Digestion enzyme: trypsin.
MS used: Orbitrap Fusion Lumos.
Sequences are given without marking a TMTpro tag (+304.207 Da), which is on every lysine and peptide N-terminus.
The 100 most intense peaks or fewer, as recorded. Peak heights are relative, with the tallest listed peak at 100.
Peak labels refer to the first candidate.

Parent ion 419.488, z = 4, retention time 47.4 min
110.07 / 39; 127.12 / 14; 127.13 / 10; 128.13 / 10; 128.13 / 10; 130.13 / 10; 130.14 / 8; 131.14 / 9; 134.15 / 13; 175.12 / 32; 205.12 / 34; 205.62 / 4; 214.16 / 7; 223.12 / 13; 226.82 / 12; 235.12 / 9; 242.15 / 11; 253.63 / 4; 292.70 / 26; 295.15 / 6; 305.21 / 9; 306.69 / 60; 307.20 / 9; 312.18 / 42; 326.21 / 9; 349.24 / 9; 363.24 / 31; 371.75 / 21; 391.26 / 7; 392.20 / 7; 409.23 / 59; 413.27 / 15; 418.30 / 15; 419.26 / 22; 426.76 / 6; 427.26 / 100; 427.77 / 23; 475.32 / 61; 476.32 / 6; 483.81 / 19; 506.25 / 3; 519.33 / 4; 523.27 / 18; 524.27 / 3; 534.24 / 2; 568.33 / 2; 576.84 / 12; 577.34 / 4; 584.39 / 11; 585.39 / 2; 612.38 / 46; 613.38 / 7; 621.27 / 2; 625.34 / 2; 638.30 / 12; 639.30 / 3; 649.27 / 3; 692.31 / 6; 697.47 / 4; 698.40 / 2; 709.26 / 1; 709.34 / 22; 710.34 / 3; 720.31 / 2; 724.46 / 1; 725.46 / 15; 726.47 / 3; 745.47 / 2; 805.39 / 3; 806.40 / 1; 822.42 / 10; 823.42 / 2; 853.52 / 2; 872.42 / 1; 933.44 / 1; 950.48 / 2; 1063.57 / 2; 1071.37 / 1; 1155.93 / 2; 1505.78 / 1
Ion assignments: 175.12: y1 +R, 312.18: y2 +H, 409.23: y3 +P, 205.12: y3++, 523.27: y4 +N, 638.30: y5 +D, 709.34: y6 +A, 822.42: y7 +I, 950.48: y8 +Q, 1063.57: y9 +L, 475.32: b2 +IG, 612.38: b3 +H, 306.69: b3++, 725.46: b4 +L, 363.24: b4++, 853.52: b5 +Q, 427.26: b5++, 483.81: b6++ +I, 519.33: b7++ +A, 576.84: b8++ +D, 295.15: y2-NH3, 392.20: y3-NH3, 506.25: y4-NH3, 253.63: y4-NH3++, 621.27: y5-NH3, 692.31: y6-NH3, 805.39: y7-NH3, 568.33: b8-NH3++, 625.34: b9-NH3++, 584.39: a3, 697.47: a4, 214.16: int LQ-CO, 235.12: int PH, 242.15: int LQ, 110.07: immonium H, 305.21: tag ion, 127.12: tag reporter, 127.13: tag reporter, 128.13: tag reporter, 128.13: tag reporter, 130.13: tag reporter, 130.14: tag reporter, 131.14: tag reporter, 134.15: tag reporter, 205.62: y3++ isotope, 307.20: b3++ isotope, 427.77: b5++ isotope, 476.32: b2 isotope, 524.27: y4 isotope, 577.34: b8++ isotope, 585.39: a3 isotope, 613.38: b3 isotope, 639.30: y5 isotope, 710.34: y6 isotope, 726.47: b4 isotope, 806.40: y7-NH3 isotope, 823.42: y7 isotope
Likeliest peptide: IGHLQIADNPHR
Conf.: 0.99
Modifications: only the fixed ones; Elemental formula: C67[13C]7H120N22[15N]2O20; Intensity explained: 83%; Observed mass: 1673.923 Da